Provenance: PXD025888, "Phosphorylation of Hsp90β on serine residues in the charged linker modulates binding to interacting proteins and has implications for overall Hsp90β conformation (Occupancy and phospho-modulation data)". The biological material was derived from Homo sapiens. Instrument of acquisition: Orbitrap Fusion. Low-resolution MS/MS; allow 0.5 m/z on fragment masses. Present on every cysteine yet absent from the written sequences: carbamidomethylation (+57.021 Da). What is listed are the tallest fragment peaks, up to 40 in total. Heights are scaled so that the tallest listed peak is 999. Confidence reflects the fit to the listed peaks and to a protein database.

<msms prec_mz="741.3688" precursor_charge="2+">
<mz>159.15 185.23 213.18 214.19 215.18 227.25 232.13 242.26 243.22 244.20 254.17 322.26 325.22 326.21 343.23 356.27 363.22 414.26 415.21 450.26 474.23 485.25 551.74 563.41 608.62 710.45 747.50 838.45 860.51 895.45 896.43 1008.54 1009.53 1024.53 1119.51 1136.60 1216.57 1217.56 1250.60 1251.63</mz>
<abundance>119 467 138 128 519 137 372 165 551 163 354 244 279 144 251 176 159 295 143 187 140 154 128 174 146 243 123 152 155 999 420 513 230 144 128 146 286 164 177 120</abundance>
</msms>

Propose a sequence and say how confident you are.
- ACNQLGQFLQHR[+10.0083]	99%

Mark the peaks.
185.23 is y_1 | 232.13 is b_2 | 322.26 is y_2 | 450.26 is y_3 | 474.23 is b_4 | 563.41 is y_4 | 710.45 is y_5 | 838.45 is y_6 | 895.45 is y_7 | 896.43 is y_7 iso1 | 1008.54 is y_8 | 1009.53 is y_8 iso1 | 1136.60 is y_9 | 1250.60 is y_10 | 1251.63 is y_10 iso1

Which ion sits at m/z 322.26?
Ion: y_2. m/z: 322.26. Corresponds to the last 2 residues (HR), charge 1+.

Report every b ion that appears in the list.
b2 and b4.

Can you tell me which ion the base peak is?
The ion y_7 accounts for m/z 895.45: the last 7 residues (GQFLQHR), charge 1+.

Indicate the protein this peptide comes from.
AP-2 complex subunit alpha-1 (AP2A1, O95782), residues 330 to 341; it is shared, with other genes numbering 1.